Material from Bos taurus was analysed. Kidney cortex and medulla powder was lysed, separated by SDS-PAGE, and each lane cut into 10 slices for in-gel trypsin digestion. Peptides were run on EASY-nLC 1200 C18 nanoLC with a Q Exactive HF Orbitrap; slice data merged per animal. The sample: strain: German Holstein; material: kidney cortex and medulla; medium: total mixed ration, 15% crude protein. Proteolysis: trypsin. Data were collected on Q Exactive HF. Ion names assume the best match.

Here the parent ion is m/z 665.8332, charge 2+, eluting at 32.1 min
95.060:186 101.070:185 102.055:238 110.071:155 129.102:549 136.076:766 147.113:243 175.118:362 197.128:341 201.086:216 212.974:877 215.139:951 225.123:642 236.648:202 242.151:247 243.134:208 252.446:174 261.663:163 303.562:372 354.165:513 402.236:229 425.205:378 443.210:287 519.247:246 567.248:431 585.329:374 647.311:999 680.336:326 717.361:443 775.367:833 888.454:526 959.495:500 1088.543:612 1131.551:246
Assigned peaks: 101.070 is Q immonium | 102.055 is a1 | 175.118 is y1 | 201.086 is int. EA | 215.139 is a2 | 225.123 is b2-H2O | 242.151 is int. LQ | 243.134 is b2 | 354.165 is b3-H2O | 425.205 is b4-H2O | 443.210 is b4 | 519.247 is y4 | 647.311 is y5 | 775.367 is y6 | 888.454 is y7 | 959.495 is y8 | 1088.543 is y9
Candidate: ELEALQQESQR 99%
Monoisotopic mass: 1329.6525 Da
Precursor mass error: -0.5 ppm
Bond coverage: 7 of 10
Protein's organism: Bos taurus
Neutral mass: 1329.652 Da
Order not fixed by the main ion series: E1-L2, E8-Q10